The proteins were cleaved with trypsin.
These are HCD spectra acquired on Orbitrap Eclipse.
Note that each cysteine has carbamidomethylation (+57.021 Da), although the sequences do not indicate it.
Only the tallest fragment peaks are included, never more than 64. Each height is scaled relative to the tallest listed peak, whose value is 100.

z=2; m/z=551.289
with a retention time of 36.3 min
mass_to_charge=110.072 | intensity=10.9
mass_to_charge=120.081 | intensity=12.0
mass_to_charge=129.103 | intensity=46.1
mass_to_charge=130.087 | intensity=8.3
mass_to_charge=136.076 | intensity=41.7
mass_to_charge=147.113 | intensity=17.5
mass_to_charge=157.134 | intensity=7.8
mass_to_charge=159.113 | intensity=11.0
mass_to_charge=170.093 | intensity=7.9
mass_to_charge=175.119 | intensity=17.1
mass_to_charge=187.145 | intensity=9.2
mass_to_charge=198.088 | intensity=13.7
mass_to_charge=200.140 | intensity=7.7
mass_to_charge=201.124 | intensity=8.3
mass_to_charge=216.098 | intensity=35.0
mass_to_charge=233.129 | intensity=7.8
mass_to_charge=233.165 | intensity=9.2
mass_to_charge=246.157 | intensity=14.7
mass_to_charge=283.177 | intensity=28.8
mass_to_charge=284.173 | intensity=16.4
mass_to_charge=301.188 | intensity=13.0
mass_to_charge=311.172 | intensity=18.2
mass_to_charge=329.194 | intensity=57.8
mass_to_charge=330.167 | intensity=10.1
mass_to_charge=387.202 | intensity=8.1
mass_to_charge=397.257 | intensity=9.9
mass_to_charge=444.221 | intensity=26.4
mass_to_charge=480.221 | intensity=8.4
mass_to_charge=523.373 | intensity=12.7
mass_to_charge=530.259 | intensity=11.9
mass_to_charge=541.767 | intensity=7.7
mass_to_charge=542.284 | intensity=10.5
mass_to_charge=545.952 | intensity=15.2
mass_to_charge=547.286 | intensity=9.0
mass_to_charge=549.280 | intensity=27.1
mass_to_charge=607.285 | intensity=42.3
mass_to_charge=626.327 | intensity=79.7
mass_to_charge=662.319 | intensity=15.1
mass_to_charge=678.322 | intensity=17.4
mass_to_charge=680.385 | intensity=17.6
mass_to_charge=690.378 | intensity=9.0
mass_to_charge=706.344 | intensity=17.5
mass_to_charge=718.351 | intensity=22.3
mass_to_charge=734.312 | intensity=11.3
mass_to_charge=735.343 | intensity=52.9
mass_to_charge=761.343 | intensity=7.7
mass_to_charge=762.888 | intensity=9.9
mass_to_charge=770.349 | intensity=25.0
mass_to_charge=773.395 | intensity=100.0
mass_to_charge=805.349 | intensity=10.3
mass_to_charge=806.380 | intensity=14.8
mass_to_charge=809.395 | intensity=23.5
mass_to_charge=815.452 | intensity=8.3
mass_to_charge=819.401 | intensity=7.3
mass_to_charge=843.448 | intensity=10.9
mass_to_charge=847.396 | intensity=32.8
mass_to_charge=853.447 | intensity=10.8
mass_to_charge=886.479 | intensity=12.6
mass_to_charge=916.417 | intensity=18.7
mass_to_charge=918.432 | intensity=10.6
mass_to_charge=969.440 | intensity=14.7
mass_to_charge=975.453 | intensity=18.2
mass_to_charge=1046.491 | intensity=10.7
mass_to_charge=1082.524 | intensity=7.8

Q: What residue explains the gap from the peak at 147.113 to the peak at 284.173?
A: Gap 137.060: histidine (H), residue mass 137.059.

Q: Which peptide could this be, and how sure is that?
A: GGTLFGGDIHK
Match probability: 99%
Next best: nothing close

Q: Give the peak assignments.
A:
y7: 773.395
y6: 626.327
y1-18: 129.103
b3: 216.098
b4-18: 311.172
y1: 147.113
y2: 284.173
b3-18: 198.088
y8: 886.479
imm. F: 120.081
imm. H: 110.072
precursor-18(2+): 542.284
y3: 397.257
y1-17: 130.087
y7(2+): 387.202
Looks chimeric with: IFRDGEEAGAYDGPR, 3+, precursor 551.60. Ions: y1 175.119, y3 329.194, y4 444.221, y5 607.285, y6 678.322, b6 718.351, y7 735.343, y8 806.380, b7 847.396, b8 918.432, b9 975.453, b10 1046.491